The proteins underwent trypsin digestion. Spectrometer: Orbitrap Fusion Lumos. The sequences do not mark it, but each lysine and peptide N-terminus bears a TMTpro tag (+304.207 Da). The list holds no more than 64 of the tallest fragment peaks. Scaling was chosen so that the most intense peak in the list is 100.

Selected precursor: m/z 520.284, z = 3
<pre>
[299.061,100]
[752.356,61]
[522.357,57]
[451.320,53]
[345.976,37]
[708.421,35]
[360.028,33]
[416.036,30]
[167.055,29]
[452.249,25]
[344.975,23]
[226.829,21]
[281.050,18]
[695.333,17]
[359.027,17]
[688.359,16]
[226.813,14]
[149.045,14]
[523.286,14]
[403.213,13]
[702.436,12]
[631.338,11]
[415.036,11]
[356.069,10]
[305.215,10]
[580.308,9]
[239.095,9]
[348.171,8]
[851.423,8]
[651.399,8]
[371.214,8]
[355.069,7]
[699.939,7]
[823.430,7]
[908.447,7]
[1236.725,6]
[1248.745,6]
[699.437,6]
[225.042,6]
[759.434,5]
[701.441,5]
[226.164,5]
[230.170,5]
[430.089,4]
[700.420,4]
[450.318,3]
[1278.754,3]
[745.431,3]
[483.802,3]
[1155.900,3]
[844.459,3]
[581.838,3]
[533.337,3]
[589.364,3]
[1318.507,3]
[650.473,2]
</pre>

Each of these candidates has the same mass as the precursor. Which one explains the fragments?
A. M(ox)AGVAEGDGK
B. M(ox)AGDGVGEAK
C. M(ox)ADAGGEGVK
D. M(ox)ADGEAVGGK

The answer is B, M(ox)AGDGVGEAK. Count of matched b and y ions: 5 for A, 12 for B, 4 for C and 5 for D.

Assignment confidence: 99%
Peak assignments: 226.164 y1^2, 305.215 whole tag, 451.320 y1, 452.249 b1, 522.357 y2, 523.286 b2, 580.308 b3, 631.338 b4-CH4SO, 651.399 y3, 688.359 b5-CH4SO, 695.333 b4, 708.421 y4, 752.356 b5, 823.430 a6, 851.423 b6, 908.447 b7